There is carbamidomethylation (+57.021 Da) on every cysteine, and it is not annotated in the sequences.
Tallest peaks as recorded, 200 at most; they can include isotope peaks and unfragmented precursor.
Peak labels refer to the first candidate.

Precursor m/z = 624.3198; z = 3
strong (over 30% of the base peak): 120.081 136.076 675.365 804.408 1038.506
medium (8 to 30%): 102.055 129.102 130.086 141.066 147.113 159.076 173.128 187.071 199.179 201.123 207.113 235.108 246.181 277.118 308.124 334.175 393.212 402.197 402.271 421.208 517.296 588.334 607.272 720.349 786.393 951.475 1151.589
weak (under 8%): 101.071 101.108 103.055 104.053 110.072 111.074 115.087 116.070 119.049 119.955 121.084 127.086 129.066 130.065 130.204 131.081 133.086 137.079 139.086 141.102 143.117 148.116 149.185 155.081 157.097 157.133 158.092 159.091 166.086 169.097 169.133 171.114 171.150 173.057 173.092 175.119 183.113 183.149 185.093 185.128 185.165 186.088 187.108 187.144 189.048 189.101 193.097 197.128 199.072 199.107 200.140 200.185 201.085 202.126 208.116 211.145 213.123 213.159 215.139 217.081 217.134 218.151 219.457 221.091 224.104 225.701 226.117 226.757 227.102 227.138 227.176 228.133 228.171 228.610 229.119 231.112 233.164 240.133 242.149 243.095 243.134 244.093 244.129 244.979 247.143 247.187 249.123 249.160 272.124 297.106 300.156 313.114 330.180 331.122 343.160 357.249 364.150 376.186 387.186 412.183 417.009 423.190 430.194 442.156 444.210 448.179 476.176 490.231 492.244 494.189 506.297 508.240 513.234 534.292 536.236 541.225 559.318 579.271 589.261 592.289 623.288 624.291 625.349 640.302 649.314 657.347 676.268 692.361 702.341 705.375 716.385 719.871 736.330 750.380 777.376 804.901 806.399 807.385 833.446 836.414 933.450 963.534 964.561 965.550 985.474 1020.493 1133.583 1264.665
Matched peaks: 147.113 = y1 +K; 246.181 = y2 +V; 173.128 = y3 2+ +V; 402.271 = y4 +G; 517.296 = y5 +D; 588.334 = y6 +A; 675.365 = y7 +S; 804.408 = y8 +E; 951.475 = y9 +F; 1038.506 = y10 +S; 1151.589 = y11 +L; 1264.665 = y12 +I; 786.393 = y15 2+ +SGY; 187.071 = b2 +AD; 300.156 = b3 +I; 387.186 = b4 +S; 444.210 = b5 +G; 607.272 = b6 +Y; 720.349 = b7 +I; 833.446 = b8 +L; 129.102 = y1-H2O; 130.086 = y1-NH3; 228.171 = y2-H2O; 657.347 = y7-H2O; 1020.493 = y10-H2O; 1133.583 = y11-H2O; 705.375 = y13-H2O 2+; 589.261 = b6-H2O; 702.341 = b7-H2O; 159.076 = a2; 692.361 = a7; 157.097 = int GV; 173.057 = int DG; 183.113 = int IS-H2O; 193.097 = int GY-CO; 199.072 = int ES-H2O; 199.179 = int IL-CO; 201.123 = int IS; 207.113 = int SF-CO; 217.081 = int ES; 221.091 = int GY; 227.176 = int IL; 229.119 = int DI; 235.108 = int SF; 244.093 = int ADG; 249.123 = int FE-CO; 272.124 = int DGV; 277.118 = int FE; 308.124 = int SGY; 331.122 = int SADG; 334.175 = int GYI; 343.160 = int ADGV; 364.150 = int SFE; 421.208 = int ISGY; 101.108 = K immonium; 102.055 = E immonium; 120.081 = F immonium; 136.076 = Y immonium; 121.084 = F immonium 13C; 137.079 = Y immonium 13C; 148.116 = y1 13C; 200.185 = int IL-CO 13C; 202.126 = int IS 13C; 208.116 = int SF-CO 13C
Candidates, best first:
  ADISGYILSFESADGVVK	99%
Calculated monoisotopic mass: 1869.9360 Da | Cleavages seen: 16 of 17 | Organism: Danio rerio | Order not shown by the fragments: A1-D2

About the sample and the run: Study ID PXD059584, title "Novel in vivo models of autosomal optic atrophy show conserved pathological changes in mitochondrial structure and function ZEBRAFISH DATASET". Organism: Danio rerio. The study tests how loss of Opa1, the gene behind autosomal optic atrophy, affects mitochondrial proteins in vivo, using zebrafish opa1 crispant larvae. Heads of opa1 crispant and buffer-injected control larvae at about 123 hours post fertilisation were compared by label-free proteomics. Digestion protease: trypsin. MS/MS acquired on Q Exactive. Processing: isotope clusters collapsed and converted to charge 1; other peaks left as measured.